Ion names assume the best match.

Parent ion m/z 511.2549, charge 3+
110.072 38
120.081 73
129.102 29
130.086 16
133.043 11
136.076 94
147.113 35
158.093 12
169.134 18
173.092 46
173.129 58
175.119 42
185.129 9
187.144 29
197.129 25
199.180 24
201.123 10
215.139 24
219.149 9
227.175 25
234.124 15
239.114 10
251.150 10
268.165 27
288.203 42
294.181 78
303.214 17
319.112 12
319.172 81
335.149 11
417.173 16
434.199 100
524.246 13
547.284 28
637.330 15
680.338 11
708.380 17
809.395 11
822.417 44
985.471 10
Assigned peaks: y1 = 175.119 | y3 = 319.172 | y4 = 434.199 | y5 = 547.284 | b5 = 524.246 | b6 = 637.330 | b8 = 822.417 | b9 = 985.471 | y1-NH3 = 158.093 | y4-NH3 = 417.173 | internal LA = 185.129 | internal LT-CO = 187.144 | internal LT-H2O = 197.129 | internal LT = 215.139 | internal TH = 239.114 | internal HL = 251.150 | imm. H = 110.072 | imm. Y = 136.076
ID: DGLTHLANYLN[+0.9840]SGR
Match confidence: 0.99
PTMs: deamidation on N11; Formula: C65H102N20O23; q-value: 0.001; Measured neutral mass: 1530.743 Da

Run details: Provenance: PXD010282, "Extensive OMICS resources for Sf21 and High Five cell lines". Species in the dataset: Spodoptera frugiperda and Trichoplusia ni. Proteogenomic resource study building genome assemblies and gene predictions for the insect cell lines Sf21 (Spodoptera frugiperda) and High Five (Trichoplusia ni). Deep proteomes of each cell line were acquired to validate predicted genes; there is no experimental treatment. Experimental condition: strain: Sf21; material: cells; extract: tryptic peptides, high pH reversed-phase prefractionated; method: MaxQuant Andromeda peak list, HCD FTMS. The digesting enzyme was trypsin. Charge deconvolution was applied to those fragments whose charge was readable.